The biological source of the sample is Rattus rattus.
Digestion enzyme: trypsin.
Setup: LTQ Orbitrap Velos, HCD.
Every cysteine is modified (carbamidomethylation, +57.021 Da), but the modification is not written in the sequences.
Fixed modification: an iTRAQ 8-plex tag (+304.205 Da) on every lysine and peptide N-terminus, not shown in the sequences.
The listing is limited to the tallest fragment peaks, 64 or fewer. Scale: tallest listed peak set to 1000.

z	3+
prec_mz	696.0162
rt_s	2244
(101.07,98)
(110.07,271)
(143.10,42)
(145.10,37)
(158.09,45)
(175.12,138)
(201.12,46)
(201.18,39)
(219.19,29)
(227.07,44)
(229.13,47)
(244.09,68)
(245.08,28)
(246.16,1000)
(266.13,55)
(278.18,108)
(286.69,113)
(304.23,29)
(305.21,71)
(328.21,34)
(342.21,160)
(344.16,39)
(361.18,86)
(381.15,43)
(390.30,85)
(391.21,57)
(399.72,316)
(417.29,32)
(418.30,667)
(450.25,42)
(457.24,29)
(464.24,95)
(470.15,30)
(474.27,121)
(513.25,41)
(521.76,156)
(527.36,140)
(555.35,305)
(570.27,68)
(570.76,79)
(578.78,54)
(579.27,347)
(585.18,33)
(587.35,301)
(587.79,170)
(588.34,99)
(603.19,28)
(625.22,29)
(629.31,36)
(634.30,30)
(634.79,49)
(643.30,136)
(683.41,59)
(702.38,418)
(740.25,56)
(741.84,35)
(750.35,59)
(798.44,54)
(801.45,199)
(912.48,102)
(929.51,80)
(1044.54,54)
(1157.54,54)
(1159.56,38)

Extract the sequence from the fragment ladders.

Given a precursor m/z of 696.0162 and a charge of 3+, the neutral mass equals 2085.027 Da.

y fragments, read from the C-terminus, starting with one water and one proton (19.018):
y1 175.12: +156.10 = R
y2 246.16: +71.04 = A
y3 361.18: +115.02 = D
y4 474.27: +113.09 = L/I
y5 587.35: +113.08 = L/I
y6 702.38: +115.03 = D
y7 801.45: +99.07 = V
y8 929.51: +128.06 = Q
y9 1044.54: +115.03 = D
y10 1159.56: +115.02 = D
What remains between the final y ion and the whole peptide (MH+)? 926.47 = an open gap

b series (read from the N-terminus; start 1.007, a proton):
b1 418.30: +417.29 = L/I with the terminal +304.21
b2 555.35: +137.05 = H
b3 683.41: +128.06 = Q
b4 798.44: +115.03 = D
b? 1157.54: +359.10 = an open gap

From b 798.44, y 1159.56 and the neutral mass: 129.04 = E

The peptide LHQDEDDQVDILDAR is the match, with a theoretical mass of 2085.028 Da. Telling L from I takes more than these masses.

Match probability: 99%
Interpreted peaks: 175.12 is y1; 246.16 is y2; 361.18 is y3; 474.27 is y4; 587.35 is y5; 702.38 is y6; 801.45 is y7; 929.51 is y8; 1044.54 is y9; 1159.56 is y10; 418.30 is b1; 555.35 is b2; 278.18 is b2++; 683.41 is b3; 342.21 is b3++; 798.44 is b4; 399.72 is b4++; 464.24 is b5++; 521.76 is b6++; 1157.54 is b7; 579.27 is b7++; 643.30 is b8++; 750.35 is b10++; 158.09 is y1-NH3; 229.13 is y2-NH3; 344.16 is y3-NH3; 457.24 is y4-NH3; 912.48 is y8-NH3; 391.21 is b4-NH3++; 513.25 is b6-NH3++; 570.27 is b7-H2O++; 570.76 is b7-NH3++; 634.30 is b8-H2O++; 634.79 is b8-NH3++; 741.84 is b10-NH3++; 390.30 is a1; 527.36 is a2; 227.07 is int. DE-H2O; 244.09 is int. QD; 245.08 is int. DE; 266.13 is int. HQ; 381.15 is int. HQD; 101.07 is immonium Q; 110.07 is immonium H; 305.21 is tag ion